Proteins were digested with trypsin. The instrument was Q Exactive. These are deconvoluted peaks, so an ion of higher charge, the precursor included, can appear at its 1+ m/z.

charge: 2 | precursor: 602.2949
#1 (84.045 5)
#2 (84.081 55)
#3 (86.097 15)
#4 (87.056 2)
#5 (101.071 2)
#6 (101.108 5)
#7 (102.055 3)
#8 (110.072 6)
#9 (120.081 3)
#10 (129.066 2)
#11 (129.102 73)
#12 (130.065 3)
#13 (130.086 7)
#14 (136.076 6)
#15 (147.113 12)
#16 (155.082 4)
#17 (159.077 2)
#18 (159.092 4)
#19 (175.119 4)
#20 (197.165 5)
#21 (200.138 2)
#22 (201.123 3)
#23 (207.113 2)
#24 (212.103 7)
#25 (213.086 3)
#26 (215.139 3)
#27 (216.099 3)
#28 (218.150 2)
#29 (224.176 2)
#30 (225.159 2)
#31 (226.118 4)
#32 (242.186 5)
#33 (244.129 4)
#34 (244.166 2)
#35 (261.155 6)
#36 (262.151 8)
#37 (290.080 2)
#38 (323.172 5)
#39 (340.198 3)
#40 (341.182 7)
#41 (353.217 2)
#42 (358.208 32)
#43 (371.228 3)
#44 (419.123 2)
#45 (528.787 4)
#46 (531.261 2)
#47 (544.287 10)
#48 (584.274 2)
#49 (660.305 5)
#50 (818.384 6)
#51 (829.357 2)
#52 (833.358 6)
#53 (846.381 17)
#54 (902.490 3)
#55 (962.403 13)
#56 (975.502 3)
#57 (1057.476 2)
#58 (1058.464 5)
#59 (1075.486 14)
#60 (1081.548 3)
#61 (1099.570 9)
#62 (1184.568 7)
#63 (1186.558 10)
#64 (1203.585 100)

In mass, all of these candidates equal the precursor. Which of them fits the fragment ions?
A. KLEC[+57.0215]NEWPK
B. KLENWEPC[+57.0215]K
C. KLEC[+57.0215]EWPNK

Answer: C
Matched b and y ion counts: 9 for A, 7 for B and 13 for C.

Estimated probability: 0.99
Explained peaks: 147.113 y1+, 261.155 y2+, 358.208 y3+, 544.287 y4+, 833.358 y6+, 962.403 y7+, 1075.486 y8+, 242.186 b2+, 371.228 b3+, 531.261 b4+, 660.305 b5+, 846.381 b6+, 1057.476 b8+, 129.102 y1-H2O+, 130.086 y1-NH3+, 244.129 y2-NH3+, 340.198 y3-H2O+, 341.182 y3-NH3+, 1058.464 y8-NH3+, 224.176 b2-H2O+, 225.159 b2-NH3+, 353.217 b3-H2O+, 829.357 b6-NH3+, 101.108 a1+, 818.384 a6+, 1203.585 p+, 419.123 internal EC[+57.0215]E, 84.045 Imm-E-H2O, 84.081 Imm-K-NH3, 86.097 Imm-L/I, 87.056 Imm-N, 102.055 Imm-E, 159.092 Imm-W